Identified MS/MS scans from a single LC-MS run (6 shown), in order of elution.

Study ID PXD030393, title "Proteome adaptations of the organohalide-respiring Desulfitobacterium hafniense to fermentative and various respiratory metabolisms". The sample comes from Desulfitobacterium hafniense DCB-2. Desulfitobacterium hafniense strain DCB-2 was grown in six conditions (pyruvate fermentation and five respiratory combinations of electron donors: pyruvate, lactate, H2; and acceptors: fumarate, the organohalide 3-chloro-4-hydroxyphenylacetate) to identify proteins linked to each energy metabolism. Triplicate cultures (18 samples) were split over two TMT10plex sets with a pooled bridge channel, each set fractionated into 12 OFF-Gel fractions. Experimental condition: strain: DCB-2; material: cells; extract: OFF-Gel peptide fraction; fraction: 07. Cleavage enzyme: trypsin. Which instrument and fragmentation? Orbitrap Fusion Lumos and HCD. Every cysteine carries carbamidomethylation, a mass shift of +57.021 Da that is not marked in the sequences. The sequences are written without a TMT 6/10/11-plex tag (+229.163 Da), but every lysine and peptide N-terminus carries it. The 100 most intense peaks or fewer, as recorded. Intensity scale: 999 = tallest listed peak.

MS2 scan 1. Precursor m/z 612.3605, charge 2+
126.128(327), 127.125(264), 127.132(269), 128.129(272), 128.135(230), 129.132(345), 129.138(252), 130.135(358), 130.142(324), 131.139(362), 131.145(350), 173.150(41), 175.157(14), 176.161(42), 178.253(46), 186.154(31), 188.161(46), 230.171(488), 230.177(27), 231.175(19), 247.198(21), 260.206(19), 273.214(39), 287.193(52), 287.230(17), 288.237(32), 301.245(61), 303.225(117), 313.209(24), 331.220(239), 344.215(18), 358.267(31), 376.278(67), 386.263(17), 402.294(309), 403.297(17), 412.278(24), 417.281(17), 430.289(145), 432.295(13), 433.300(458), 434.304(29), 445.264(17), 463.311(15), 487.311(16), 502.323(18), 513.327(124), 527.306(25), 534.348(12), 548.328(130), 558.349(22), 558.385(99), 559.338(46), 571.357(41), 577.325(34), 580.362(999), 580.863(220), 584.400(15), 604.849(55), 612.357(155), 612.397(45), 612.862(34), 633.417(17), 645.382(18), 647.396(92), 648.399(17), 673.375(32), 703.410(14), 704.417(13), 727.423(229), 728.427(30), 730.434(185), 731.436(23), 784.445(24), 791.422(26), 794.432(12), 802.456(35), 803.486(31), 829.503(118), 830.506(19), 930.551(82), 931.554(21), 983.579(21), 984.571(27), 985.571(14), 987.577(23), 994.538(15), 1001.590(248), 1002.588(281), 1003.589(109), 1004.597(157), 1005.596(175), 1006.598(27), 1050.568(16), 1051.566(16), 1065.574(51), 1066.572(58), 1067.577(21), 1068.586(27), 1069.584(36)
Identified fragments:
y1 +K: 376.28
y2 +G: 433.30
y3 +D: 548.33
y4 +V: 647.40
y5 +M[+15.9949]: 794.43
b1 +T: 331.22
b2 +V: 430.29
b3 +M[+15.9949]: 577.33
b5 +VD: 791.42
y1-18: 358.27
y5-64: 730.43
y6-64: 829.50
b2-18: 412.28
b3-64: 513.33
b4-64: 612.40
b5-64: 727.42
b6-64: 784.45
a1: 303.23
a2: 402.29
prec-64^2+: 580.36
prec^2+: 612.36
tag ion: 230.17
reporter: 126.13
reporter: 127.13
reporter: 127.13
reporter: 128.13
reporter: 128.14
reporter: 129.13
reporter: 129.14
reporter: 130.14
reporter: 130.14
reporter: 131.14
reporter: 131.15
tag ion iso1: 231.18
a2 iso1: 403.30
y2 iso1: 434.30
prec-64^2+ iso1: 580.86
prec^2+ iso1: 612.86
y4 iso1: 648.40
b5-64 iso1: 728.43
y5-64 iso1: 731.44
y6-64 iso1: 830.51
Interpretation: TVM[+15.9949]VDGK
Match confidence: firm, 99%
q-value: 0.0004

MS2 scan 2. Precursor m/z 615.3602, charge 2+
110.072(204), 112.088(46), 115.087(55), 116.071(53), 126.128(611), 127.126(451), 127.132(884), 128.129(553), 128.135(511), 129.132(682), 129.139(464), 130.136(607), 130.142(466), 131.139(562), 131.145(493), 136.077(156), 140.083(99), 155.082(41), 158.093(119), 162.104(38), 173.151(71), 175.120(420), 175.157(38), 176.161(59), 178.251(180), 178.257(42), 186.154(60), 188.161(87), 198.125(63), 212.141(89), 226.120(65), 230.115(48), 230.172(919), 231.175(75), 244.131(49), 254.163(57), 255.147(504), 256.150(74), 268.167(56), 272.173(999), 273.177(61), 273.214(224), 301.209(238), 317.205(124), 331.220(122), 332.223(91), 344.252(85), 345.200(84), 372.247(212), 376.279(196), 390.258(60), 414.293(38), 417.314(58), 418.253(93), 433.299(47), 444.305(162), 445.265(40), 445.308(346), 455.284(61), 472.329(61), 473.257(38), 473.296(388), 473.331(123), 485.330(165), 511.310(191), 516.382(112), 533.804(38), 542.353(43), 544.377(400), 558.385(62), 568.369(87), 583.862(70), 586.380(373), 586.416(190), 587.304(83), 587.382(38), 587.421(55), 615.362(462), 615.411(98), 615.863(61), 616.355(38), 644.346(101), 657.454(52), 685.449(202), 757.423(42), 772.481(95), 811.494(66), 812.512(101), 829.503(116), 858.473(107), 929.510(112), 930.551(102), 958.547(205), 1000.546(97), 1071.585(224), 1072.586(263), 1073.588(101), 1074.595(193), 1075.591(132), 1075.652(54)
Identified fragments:
y1 +R: 175.12
y2 +P: 272.17
y6: 644.35
y7 +L: 757.42
y8 +T: 858.47
y9 +A: 929.51
b1 +A: 301.21
b2 +A: 372.25
b3 +T: 473.30
b4 +L: 586.38
b5 +V: 685.45
b6 +S: 772.48
b7 +G: 829.50
b8 +E: 958.55
y1-17: 158.09
y2-18: 254.16
y2-17: 255.15
b3-18: 455.28
b4-18: 568.37
b7-18: 811.49
a1: 273.21
a2: 344.25
a4: 558.39
a5: 657.45
a8: 930.55
prec^2+: 615.36
internal-VSG-18: 226.12
internal-VSG: 244.13
imm. R-17: 112.09
tag ion: 230.17
reporter: 126.13
reporter: 127.13
reporter: 127.13
reporter: 128.13
reporter: 128.14
reporter: 129.13
reporter: 129.14
reporter: 130.14
reporter: 130.14
reporter: 131.14
reporter: 131.15
tag ion iso1: 231.18
y2-17 iso1: 256.15
y2 iso1: 273.18
b4 iso1: 587.38
prec^2+ iso1: 615.86
Interpretation: AATLVSGEPR
Match confidence: firm, 99%
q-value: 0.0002

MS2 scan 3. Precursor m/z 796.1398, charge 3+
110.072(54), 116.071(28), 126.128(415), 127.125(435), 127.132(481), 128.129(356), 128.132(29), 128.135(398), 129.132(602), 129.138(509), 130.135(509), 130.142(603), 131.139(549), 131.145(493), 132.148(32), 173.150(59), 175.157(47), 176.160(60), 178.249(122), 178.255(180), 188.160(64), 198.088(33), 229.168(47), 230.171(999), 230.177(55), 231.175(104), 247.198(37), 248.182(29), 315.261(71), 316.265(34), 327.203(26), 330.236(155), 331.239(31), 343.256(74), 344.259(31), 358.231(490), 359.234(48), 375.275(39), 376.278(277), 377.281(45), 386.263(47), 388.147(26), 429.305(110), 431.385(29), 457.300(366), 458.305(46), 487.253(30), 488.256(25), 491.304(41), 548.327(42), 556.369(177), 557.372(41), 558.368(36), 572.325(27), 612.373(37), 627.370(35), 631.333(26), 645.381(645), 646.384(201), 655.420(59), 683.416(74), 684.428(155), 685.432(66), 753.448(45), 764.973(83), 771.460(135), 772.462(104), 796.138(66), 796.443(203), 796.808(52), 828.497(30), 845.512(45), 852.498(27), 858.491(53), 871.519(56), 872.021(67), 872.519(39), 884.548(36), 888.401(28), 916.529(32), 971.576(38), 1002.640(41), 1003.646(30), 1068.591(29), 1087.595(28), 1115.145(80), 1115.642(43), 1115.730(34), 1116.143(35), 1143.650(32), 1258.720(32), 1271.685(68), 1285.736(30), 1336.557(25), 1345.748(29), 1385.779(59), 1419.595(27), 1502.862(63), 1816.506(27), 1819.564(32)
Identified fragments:
y1 +K: 376.28
y2 +D: 491.30
y3 +G: 548.33
y4 +P: 645.38
y5 +K: 1002.64
y6 +L: 1115.73
y6^2+: 558.37
y10: 1502.86
b1 +Q: 358.23
b2 +V: 457.30
b3 +V: 556.37
b4 +Q: 684.43
b5 +S: 771.46
b6 +I: 884.55
b7 +S: 971.58
b10 +NGE: 1271.69
b12^2+ +LK: 871.52
y4-18: 627.37
b5-18: 753.45
b8-17: 1068.59
a1: 330.24
a2: 429.31
prec^3+: 796.14
internal-VVQ: 327.20
internal-SNGE: 388.15
tag ion: 230.17
reporter: 126.13
reporter: 127.13
reporter: 127.13
reporter: 128.13
reporter: 128.13
reporter: 128.14
reporter: 129.13
reporter: 129.14
reporter: 130.14
reporter: 130.14
reporter: 131.14
reporter: 131.15
reporter iso1: 132.15
tag ion iso1: 231.18
a1 iso1: 331.24
b1 iso1: 359.23
y1 iso1: 377.28
b2 iso1: 458.31
b3 iso1: 557.37
y4 iso1: 646.38
b4 iso1: 685.43
b5 iso1: 772.46
b12^2+ iso1: 872.02
b12^2+ iso2: 872.52
y5 iso1: 1003.65
Interpretation: QVVQSISNGELKPGDK
Match confidence: firm, 99%
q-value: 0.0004

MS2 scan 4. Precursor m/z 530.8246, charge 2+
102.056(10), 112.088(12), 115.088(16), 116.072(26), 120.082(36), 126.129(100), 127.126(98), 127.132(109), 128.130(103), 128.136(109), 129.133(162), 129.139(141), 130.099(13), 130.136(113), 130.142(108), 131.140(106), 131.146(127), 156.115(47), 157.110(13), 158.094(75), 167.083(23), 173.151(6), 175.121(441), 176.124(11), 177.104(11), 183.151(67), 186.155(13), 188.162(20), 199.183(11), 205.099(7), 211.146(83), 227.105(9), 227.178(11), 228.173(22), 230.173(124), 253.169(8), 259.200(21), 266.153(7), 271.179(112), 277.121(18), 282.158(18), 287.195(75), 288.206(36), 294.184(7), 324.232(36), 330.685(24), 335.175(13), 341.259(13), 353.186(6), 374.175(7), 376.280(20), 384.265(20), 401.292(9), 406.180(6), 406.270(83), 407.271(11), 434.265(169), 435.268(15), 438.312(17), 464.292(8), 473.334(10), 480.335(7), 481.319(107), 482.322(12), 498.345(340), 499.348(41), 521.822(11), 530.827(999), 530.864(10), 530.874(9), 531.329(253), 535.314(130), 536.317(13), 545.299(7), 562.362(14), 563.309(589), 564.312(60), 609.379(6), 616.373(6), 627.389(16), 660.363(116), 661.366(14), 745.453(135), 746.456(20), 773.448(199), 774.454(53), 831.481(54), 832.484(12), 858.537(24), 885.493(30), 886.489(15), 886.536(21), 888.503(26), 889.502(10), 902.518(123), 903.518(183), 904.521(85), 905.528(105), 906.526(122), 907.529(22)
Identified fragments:
y1 +R: 175.12
y2 +L: 288.21
y3 +L: 401.29
y4 +P: 498.35
y5 +E: 627.39
b1 +G: 287.20
b2 +F: 434.27
b3 +E: 563.31
b4 +P: 660.36
b5 +L: 773.45
b6 +L: 886.54
y1-18: 157.11
y1-17: 158.09
y2-17: 271.18
y3-17: 384.27
y4-18: 480.34
y4-17: 481.32
y5-18: 609.38
b3-18: 545.30
a1: 259.20
a2: 406.27
a3: 535.31
a5: 745.45
a6: 858.54
prec-18^2+: 521.82
prec^2+: 530.83
internal-PL-28: 183.15
internal-LL-28: 199.18
internal-PL: 211.15
internal-EP: 227.11
internal-LL: 227.18
internal-FE: 277.12
internal-PLL: 324.23
internal-FEP: 374.18
imm. E: 102.06
imm. R-17: 112.09
imm. F: 120.08
tag ion: 230.17
reporter: 126.13
reporter: 127.13
reporter: 127.13
reporter: 128.13
reporter: 128.14
reporter: 129.13
reporter: 129.14
reporter: 130.14
reporter: 130.14
reporter: 131.14
reporter: 131.15
y1 iso1: 176.12
a2 iso1: 407.27
b2 iso1: 435.27
y4-17 iso1: 482.32
y4 iso1: 499.35
prec^2+ iso1: 531.33
a3 iso1: 536.32
b3 iso1: 564.31
b4 iso1: 661.37
a5 iso1: 746.46
b5 iso1: 774.45
Interpretation: GFEPLLR
Match confidence: firm, 99%
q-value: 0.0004

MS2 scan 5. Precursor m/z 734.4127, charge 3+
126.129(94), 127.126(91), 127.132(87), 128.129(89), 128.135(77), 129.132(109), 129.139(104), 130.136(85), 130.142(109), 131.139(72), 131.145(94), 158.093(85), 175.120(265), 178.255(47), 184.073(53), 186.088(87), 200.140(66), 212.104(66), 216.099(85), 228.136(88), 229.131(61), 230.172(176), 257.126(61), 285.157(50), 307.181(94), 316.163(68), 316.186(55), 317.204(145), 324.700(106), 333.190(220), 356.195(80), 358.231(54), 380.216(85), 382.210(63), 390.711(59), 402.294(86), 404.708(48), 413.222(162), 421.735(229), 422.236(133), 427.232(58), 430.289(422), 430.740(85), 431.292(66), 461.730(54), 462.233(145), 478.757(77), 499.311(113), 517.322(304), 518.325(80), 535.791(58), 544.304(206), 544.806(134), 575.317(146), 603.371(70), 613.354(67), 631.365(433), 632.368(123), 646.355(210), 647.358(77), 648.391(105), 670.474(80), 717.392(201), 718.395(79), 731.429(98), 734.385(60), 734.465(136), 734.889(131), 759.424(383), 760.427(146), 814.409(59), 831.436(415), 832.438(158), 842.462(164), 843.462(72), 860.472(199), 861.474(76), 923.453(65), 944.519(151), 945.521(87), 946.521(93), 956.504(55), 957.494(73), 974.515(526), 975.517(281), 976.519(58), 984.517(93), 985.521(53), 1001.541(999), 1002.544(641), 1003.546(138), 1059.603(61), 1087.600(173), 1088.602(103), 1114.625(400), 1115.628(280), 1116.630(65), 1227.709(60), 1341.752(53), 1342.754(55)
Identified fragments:
y1 +R: 175.12
y3 +SA: 333.19
y4 +E: 462.23
y5 +I: 575.32
y6 +A: 646.36
y7 +A: 717.39
y8 +N: 831.44
y9 +L: 944.52
y10 +G: 1001.54
y11 +L: 1114.63
y12 +L: 1227.71
y13 +N: 1341.75
b1 +S: 317.20
b2 +I: 430.29
b3 +S: 517.32
b4 +N: 631.37
b5 +Q: 759.42
b6 +T: 860.47
b7 +N: 974.52
b8 +L: 1087.60
y1-17: 158.09
y2-17: 229.13
y3-17: 316.16
y8-17: 814.41
y10-17: 984.52
b3-18: 499.31
b4-18: 613.35
b6-18: 842.46
b7-18: 956.50
b7-17: 957.49
a2: 402.29
a4: 603.37
a5: 731.43
a7: 946.52
a8: 1059.60
internal-NA: 186.09
internal-NL-28: 200.14
internal-TN: 216.10
internal-NL: 228.14
internal-NAA: 257.13
internal-GLN: 285.16
internal-GLNA: 356.20
tag ion: 230.17
reporter: 126.13
reporter: 127.13
reporter: 127.13
reporter: 128.13
reporter: 128.14
reporter: 129.13
reporter: 129.14
reporter: 130.14
reporter: 130.14
reporter: 131.14
reporter: 131.15
b2 iso1: 431.29
b3 iso1: 518.33
b4 iso1: 632.37
y6 iso1: 647.36
y7 iso1: 718.40
b5 iso1: 760.43
y8 iso1: 832.44
b6-18 iso1: 843.46
b6 iso1: 861.47
y9 iso1: 945.52
b7 iso1: 975.52
b7 iso2: 976.52
y10-17 iso1: 985.52
y10 iso1: 1002.54
y10 iso2: 1003.55
b8 iso1: 1088.60
y11 iso1: 1115.63
y11 iso2: 1116.63
y13 iso1: 1342.75
Interpretation: SISNQTNLLGLNAAIESAR
Match confidence: firm, 99%
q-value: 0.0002

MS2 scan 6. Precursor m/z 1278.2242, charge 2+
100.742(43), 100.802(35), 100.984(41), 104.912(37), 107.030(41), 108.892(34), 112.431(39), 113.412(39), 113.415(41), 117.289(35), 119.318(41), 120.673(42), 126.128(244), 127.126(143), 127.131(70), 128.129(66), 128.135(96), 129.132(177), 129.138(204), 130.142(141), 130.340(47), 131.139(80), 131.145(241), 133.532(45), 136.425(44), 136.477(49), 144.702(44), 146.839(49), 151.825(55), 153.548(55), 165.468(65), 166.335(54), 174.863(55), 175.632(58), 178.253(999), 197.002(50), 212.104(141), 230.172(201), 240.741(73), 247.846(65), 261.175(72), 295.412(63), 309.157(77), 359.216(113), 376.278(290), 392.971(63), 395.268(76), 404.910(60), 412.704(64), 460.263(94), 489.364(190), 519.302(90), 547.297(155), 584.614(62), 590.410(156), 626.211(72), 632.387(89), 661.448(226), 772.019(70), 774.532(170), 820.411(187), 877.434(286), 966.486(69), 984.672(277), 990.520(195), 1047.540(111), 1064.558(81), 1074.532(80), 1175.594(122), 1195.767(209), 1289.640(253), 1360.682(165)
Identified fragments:
y1 +K: 376.28
y2 +L: 489.36
y3 +T: 590.41
y4 +A: 661.45
y5 +L: 774.53
y7 +PI: 984.67
y9 +PN: 1195.77
b1 +E: 359.22
b2 +T: 460.26
b3 +S: 547.30
b5 +LC: 820.41
b6 +G: 877.43
b7 +L: 990.52
b8 +G: 1047.54
b9 +Q: 1175.59
b10 +N: 1289.64
b11 +A: 1360.68
a3: 519.30
internal-PN: 212.10
internal-PNP: 309.16
internal-PILA: 395.27
tag ion: 230.17
reporter: 126.13
reporter: 127.13
reporter: 127.13
reporter: 128.13
reporter: 128.14
reporter: 129.13
reporter: 129.14
reporter: 130.14
reporter: 131.14
reporter: 131.15
Interpretation: ETSLCGLGQNAPNPILATLK
Match confidence: firm, 99%
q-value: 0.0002